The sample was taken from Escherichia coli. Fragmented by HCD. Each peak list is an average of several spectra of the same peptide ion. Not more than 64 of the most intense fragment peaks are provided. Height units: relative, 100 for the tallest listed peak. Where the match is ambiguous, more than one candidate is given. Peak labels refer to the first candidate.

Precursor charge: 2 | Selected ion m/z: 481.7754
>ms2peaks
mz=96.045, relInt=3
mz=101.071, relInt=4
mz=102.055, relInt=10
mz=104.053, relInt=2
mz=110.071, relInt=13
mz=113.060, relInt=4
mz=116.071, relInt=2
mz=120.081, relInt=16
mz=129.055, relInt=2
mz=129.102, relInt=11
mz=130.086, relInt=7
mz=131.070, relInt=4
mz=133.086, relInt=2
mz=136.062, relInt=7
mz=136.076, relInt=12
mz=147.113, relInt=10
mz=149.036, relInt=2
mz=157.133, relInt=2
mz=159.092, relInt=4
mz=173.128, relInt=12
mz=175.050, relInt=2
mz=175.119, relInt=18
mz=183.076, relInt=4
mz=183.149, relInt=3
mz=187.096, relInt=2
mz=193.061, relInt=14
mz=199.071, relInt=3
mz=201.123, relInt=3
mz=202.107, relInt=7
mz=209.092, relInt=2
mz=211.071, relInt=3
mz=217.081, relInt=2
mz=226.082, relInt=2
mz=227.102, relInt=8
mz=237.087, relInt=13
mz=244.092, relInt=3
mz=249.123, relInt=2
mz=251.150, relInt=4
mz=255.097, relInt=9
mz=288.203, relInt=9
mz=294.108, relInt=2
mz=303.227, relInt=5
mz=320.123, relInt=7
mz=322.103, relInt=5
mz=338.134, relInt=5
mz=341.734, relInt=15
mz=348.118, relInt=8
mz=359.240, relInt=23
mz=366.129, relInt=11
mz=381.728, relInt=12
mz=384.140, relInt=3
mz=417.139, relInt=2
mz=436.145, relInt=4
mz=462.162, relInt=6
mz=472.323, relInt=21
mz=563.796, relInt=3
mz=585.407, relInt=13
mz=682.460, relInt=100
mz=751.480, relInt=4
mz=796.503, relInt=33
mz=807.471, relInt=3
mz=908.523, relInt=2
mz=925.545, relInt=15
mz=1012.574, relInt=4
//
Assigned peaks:
ion	m/z
y1	175.119
y2	288.203
y3	359.240
y4	472.323
y5	585.407
y6	682.460
y6(2+)	341.734
Candidate sequences: {"S[Phospho]IPILAIR": 0.99}
Elemental formula: C41H76N11O13P
Monoisotopic mass: 961.5362 Da
Bonds covered: 6 of 7